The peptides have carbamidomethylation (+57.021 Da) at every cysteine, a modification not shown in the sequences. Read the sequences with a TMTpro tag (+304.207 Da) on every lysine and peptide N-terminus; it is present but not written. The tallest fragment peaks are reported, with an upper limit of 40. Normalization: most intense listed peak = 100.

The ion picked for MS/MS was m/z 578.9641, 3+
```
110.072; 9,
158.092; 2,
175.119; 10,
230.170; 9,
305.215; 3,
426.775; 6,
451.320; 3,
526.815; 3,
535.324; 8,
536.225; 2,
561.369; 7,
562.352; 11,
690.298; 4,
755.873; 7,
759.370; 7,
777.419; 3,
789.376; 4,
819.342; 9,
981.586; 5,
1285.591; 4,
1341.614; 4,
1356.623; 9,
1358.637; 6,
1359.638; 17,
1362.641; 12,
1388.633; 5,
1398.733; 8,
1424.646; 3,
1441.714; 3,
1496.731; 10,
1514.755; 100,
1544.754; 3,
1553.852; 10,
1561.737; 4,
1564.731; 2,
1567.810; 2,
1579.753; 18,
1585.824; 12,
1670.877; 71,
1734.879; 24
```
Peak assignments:
- y(1) +R, 175.119
- y(4) +CSN, 536.225
- b(2)++ +KD, 426.775
- b(3) +E, 981.586
- b(4)++ +A, 526.815
- y(1)-NH3, 158.092
- y(6)-CH4SO, 690.298
- y(7)-CH4SO, 819.342
- precursor, 1734.879
- whole tag, 305.215
Best candidate: KDEAM[Oxidation]CSNR (good, 90%)
Formula: C57[13C]14H121N17[15N]4O24S2
Precursor mass error: +1.1 ppm
Explained intensity: 15%
Bond coverage: 5 of 8
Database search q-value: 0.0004
Organism: Python bivittatus
Residues whose order the peaks leave open: K1-D2, C6-N8

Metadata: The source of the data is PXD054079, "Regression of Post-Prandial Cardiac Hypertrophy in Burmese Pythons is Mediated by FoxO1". The sample originates from Python bivittatus. Sample conditions: material: heart ventricle tissue; mixed: pooled feeding timepoints (TMT multiplex). Proteins were cut into peptides with trypsin. Acquisition was done on Q Exactive HF-X. The peak lists were processed by MaxQuant, which moves fragments of known charge to their 1+ m/z.